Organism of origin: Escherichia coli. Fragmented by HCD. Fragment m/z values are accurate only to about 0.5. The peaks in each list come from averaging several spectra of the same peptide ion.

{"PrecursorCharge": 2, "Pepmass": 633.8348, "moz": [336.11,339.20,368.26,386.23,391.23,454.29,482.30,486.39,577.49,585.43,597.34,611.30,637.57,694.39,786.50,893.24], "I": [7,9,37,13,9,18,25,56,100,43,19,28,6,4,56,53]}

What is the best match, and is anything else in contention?
LAHC[+57.0215]EAVTPIR (confidence 0.99)

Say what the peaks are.
486.39 (y4), 585.43 (y5), 577.49 (y10++), 482.30 (b4), 611.30 (b5), 391.23 (b7++), 368.26 (y3-NH3), 454.29 (a4)

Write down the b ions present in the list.
b4, b5 and b7.

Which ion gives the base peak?
m/z 577.49 = y10++; the last 10 residues (AHCEAVTPIR), charge 2+.

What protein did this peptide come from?
Enoyl-[acyl-carrier-protein] reductase [NADH] FabI (fabI, P0AEK4), residues 207 to 217.

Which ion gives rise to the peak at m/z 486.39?
The signal at m/z 486.39 corresponds to y4, namely the last 4 residues (TPIR), charge 1+.